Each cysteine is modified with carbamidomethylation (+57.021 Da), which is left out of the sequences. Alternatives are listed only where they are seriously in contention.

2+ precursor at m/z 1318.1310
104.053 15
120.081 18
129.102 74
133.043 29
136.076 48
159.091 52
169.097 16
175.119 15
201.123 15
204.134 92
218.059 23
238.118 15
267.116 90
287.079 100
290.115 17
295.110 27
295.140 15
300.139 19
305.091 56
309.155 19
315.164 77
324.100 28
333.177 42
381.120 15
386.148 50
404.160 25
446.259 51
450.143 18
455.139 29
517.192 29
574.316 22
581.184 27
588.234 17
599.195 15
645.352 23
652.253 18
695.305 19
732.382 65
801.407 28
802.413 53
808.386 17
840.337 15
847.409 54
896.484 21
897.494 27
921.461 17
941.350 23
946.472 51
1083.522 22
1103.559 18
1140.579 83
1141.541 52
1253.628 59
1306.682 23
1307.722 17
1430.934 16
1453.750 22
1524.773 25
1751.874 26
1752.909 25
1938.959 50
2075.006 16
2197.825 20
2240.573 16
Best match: MYCGSVWGGLASIIGHVDSAQLEGK
Confidence in the match: secure
Modified residues: only the fixed ones
Molecular formula: C115H179N31O36S2
Calculated monoisotopic mass: 2634.2570 Da
Precursor mass error: -3.6 ppm
Intensity explained: 65%
Backbone bonds with an ion: 17 of 24
Protein match: Hydroxymethylglutaryl-CoA synthase (NCU03922, Q1K5Z3)
Location: 335-359
Precursor neutral mass: 2634.247 Da
Peptide ends: one end was not made by the enzyme
Interpreted peaks: 104.053 immonium M, 129.102 y1-18, 133.043 immonium C(cam), 136.076 immonium Y, 159.091 immonium W, 201.123 int(SI), 204.134 y2, 218.059 int(CG), 267.116 a2, 287.079 int(CGS-18), 295.110 b2, 305.091 int(CGS), 315.164 y3-18, 324.100 int(YC), 333.177 y3, 381.120 int(YCG), 404.160 int(CGSV), 446.259 y4, 455.139 b3, 574.316 y5, 581.184 b5-18, 599.195 b5, 645.352 y6, 732.382 y7, 847.409 y8, 941.350 b8, 946.472 y9, 1083.522 y10, 1140.579 y11, 1253.628 y12, 1453.750 y14, 1524.773 y15

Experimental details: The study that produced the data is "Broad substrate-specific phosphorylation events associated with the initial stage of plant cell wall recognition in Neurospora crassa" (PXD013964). In terms of species, the sample is from Neurospora crassa. Sample conditions: strain: FGSC 2489; genotype: wild type; medium: Vogel's salts, pre-grown on 2% sucrose; treatment: glucomannodextrins; dose: 2 mM; time: 2 minute. The protein sample was treated with trypsin for digestion. Which instrument? Q Exactive.